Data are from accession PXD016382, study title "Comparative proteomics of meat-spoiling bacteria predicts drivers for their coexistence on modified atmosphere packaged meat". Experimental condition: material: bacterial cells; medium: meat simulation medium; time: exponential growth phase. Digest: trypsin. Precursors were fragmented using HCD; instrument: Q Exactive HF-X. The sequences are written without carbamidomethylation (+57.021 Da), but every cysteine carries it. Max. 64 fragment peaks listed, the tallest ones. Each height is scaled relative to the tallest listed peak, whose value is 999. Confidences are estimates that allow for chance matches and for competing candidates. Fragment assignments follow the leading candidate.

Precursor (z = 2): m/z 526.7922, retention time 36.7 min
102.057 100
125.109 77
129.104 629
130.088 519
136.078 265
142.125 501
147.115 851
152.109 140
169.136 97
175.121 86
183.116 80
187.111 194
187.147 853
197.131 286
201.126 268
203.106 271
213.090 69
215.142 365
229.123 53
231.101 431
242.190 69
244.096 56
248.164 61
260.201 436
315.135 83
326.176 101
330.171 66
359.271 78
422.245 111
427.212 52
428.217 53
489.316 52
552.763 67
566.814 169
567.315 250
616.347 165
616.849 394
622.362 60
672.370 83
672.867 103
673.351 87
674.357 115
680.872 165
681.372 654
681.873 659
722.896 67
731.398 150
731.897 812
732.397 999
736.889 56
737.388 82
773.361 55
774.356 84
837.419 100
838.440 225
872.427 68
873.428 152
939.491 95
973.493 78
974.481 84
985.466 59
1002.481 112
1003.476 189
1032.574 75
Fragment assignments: 102.057 -> imm(E), 129.104 -> y1-H2O, 130.088 -> y1-NH3, 147.115 -> y1, 187.147 -> a2, 197.131 -> b2-H2O, 215.142 -> b2, 330.171 -> ETV internal, 422.245 -> y3, 622.362 -> y5, 838.440 -> y7, 939.491 -> y8
Top hit: LTSETVFQK (firm, 99%)
Chemical formula: C47H77N11O16
Calculated mass: 1051.5550 Da
Precursor error: +14.1 ppm
Share of listed intensity explained: 30%
Cleavages seen: 5 of 8
Observed mass: 1051.570 Da
Order taken from the database: S3-E4, T5-V6, F7-Q8